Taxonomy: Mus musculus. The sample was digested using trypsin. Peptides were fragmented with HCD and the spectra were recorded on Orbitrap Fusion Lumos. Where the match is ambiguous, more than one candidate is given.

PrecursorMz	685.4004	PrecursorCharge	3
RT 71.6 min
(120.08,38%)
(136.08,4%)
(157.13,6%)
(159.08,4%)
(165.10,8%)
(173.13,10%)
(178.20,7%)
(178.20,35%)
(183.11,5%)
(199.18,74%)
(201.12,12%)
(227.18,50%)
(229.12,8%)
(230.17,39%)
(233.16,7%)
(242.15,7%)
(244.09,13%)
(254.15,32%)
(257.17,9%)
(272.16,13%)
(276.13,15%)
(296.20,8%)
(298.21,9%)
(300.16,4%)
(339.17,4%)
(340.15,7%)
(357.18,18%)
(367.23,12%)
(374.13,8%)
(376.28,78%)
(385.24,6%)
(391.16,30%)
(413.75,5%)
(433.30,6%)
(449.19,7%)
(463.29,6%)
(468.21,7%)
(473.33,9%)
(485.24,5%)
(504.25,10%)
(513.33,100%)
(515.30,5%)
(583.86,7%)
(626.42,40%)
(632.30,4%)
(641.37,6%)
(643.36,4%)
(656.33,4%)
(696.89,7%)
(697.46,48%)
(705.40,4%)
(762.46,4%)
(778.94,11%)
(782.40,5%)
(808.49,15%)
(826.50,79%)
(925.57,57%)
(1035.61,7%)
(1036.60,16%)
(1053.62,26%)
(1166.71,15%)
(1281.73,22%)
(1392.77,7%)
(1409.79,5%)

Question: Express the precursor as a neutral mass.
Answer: M = (m/z − 1.00728) × 3 = 2053.179 Da.

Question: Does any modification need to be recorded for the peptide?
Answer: Yes. Reportable: a TMT 6/10/11-plex tag on K16.

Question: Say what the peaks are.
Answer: y1 +K[+229.1629] (376.28); y2 +H (513.33); y2++ (257.17); y3 +L (626.42); y4 +A (697.46); y5 +E (826.50); y5++ (413.75); y6 +V (925.57); y6++ (463.29); y7 +Q (1053.62); y8 +L (1166.71); y8++ (583.86); y9 +D (1281.73); y9++ (641.37); y10 +Q (1409.79); y10++ (705.40); y11++ +F (778.94); b2 +LL (227.18); b3 +A (298.21); b4 +S (385.24); y5-H2O (808.49); y7-H2O (1035.61); y7-NH3 (1036.60); y10-NH3 (1392.77); y10-NH3++ (696.89); b4-H2O (367.23); a2 (199.18); int AS (159.08); int SL-CO (173.13); int SL-H2O (183.11); int SL (201.12); int DL (229.12); int LQ (242.15); int QD (244.09); int LAS-H2O (254.15); int LAS (272.16); int FQ (276.13); int VEA (300.16); int QDL (357.18); int FQD (391.16); int QDLQ (485.24); int LFQD (504.25); imm F (120.08); intact tag (230.17)

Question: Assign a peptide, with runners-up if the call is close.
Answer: LLASLFQDLQVEALHK[+229.1629]
Posterior probability: 99%